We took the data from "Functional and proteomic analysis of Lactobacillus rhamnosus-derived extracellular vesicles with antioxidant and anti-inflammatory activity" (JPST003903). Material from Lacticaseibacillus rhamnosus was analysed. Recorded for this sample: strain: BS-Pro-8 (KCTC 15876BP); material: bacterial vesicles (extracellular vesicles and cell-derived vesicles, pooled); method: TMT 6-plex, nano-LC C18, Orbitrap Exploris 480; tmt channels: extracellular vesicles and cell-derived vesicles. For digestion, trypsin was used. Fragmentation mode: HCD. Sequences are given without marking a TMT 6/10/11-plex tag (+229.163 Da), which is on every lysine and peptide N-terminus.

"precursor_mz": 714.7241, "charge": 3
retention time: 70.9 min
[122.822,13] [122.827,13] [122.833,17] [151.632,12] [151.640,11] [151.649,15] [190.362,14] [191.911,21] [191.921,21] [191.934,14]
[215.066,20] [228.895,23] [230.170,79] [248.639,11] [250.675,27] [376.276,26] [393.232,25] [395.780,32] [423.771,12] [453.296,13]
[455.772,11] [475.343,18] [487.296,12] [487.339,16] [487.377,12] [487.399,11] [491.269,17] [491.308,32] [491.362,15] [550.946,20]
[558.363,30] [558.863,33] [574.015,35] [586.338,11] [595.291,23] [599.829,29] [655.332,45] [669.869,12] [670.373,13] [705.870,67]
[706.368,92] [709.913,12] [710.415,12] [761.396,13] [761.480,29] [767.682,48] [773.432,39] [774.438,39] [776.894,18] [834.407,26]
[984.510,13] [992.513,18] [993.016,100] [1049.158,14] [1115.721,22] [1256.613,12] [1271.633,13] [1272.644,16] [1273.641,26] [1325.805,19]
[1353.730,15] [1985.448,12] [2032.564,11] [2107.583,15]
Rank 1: YSDEGKEVADDVK (0.90)
Molecular formula: C85[13C]12H155N18[15N]3O32 | Precursor mass error: +2.1 ppm | Share of listed intensity explained: 18% | Bond coverage: 6 of 12 | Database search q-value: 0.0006 | Precursor neutral mass: 2141.150 Da
Annotated peaks:
[122.822,13][?] [122.827,13][?] [122.833,17][?] [151.632,12][?] [151.640,11][?] [151.649,15][?] [190.362,14][?] [191.911,21][?] [191.921,21][?] [191.934,14][?]
[215.066,20][?] [228.895,23][?] [230.170,79][cleaved tag] [248.639,11][?] [250.675,27][?] [376.276,26][y1] [393.232,25][b1] [395.780,32][?] [423.771,12][?] [453.296,13][?]
[455.772,11][?] [475.343,18][y2] [487.296,12][?] [487.339,16][?] [487.377,12][?] [487.399,11][?] [491.269,17][?] [491.308,32][?] [491.362,15][?] [550.946,20][?]
[558.363,30][?] [558.863,33][?] [574.015,35][?] [586.338,11][?] [595.291,23][b3] [599.829,29][?] [655.332,45][?] [669.869,12][?] [670.373,13][?] [705.870,67][?]
[706.368,92][?] [709.913,12][y9^2+] [710.415,12][y9^2+ isotope] [761.396,13][?] [761.480,29][?] [767.682,48][?] [773.432,39][?] [774.438,39][y10^2+] [776.894,18][b10^2+] [834.407,26][b11^2+]
[984.510,13][?] [992.513,18][?] [993.016,100][?] [1049.158,14][?] [1115.721,22][?] [1256.613,12][?] [1271.633,13][?] [1272.644,16][?] [1273.641,26][?] [1325.805,19][?]
[1353.730,15][?] [1985.448,12][?] [2032.564,11][?] [2107.583,15][?]